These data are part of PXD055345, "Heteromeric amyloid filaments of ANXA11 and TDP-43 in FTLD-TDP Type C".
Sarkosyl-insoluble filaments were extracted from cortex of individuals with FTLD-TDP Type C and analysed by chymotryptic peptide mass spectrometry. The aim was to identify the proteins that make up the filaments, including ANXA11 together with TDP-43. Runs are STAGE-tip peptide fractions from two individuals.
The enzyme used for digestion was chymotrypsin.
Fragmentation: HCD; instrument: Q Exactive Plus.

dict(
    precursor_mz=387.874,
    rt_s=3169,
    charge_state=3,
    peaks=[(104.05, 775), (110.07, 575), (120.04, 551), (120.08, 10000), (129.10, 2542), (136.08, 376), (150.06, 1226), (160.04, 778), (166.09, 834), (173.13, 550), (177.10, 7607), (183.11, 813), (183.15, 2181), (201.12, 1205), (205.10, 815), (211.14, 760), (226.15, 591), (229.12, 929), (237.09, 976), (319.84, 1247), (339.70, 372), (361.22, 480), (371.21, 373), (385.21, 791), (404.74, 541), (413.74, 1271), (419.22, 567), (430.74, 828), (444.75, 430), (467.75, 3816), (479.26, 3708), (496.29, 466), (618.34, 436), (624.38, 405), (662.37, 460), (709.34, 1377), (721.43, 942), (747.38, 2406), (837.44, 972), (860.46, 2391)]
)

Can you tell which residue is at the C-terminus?
M, methionine.

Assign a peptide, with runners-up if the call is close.
1. GFPLERPKSM	0.99

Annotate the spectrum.
y1 +M at 150.06 | y2 +S at 237.09 | y5 +RPK at 618.34 | y6 +E at 747.38 | y7 +L at 860.46 | y7^2 at 430.74 | y8^2 +P at 479.26 | y8^3 at 319.84 | b2 +GF at 205.10 | a2 at 177.10 | internal PL-CO at 183.15 | internal PL at 211.14 | internal PK at 226.15 | internal PLER at 496.29 | internal PLERPK at 721.43 | imm M at 104.05 | imm F at 120.08